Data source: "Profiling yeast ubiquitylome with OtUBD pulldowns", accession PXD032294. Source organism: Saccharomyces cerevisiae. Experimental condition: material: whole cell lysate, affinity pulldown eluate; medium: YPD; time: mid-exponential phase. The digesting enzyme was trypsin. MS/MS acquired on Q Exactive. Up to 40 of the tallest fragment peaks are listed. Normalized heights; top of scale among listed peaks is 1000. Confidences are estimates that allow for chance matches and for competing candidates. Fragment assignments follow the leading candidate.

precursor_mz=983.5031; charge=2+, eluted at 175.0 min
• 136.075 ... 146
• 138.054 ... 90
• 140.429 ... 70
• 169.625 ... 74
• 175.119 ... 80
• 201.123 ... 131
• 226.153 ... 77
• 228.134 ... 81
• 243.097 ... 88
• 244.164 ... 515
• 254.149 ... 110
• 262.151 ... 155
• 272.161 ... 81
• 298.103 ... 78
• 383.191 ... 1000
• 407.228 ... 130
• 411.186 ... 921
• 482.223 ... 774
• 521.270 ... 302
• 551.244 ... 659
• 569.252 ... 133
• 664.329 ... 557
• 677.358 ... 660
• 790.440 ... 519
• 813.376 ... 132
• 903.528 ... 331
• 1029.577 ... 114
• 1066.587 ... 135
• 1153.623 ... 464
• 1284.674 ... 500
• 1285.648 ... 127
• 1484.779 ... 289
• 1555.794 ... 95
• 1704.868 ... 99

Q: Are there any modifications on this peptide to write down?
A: Yes, the following: cyclisation to pyroglutamate on the N-terminus.

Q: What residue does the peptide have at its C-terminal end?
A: Lysine [K].

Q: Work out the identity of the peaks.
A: 244.164 is y2 +PK, 407.228 is y3 +Y, 521.270 is y4 +N, 677.358 is y6 +GV, 790.440 is y7 +I, 903.528 is y8 +L, 1066.587 is y9 +Y, 1153.623 is y10 +S, 1284.674 is y11 +M, 1484.779 is y13 +SL, 1555.794 is y14 +A, 298.103 is b3 +[Gln->pyro-Glu]-QAD, 411.186 is b4 +I, 482.223 is b5 +A, 569.252 is b6 +S, 813.376 is b8 +LM, 226.153 is y2-H2O, 551.244 is b6-H2O, 664.329 is b7-H2O, 383.191 is a4, 201.123 is internal-SL, 254.149 is internal-IAS-H2O, 272.161 is internal-IAS, 136.075 is imm Y

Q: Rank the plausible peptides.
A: {"[Gln->pyro-Glu]-QADIASLMSYLIGVNYPK": "very strong, 99%"}

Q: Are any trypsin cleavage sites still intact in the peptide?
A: No missed cleavages.

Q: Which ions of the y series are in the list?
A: y2, y3, y4, y6, y7, y8, y9, y10, y11, y13 and y14.

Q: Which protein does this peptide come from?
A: GPI ethanolamine phosphate transferase 1 (MCD4, P36051), residues 329 to 346.

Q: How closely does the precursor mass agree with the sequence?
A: m/z (calc) = 983.5032; error = -0.1 ppm.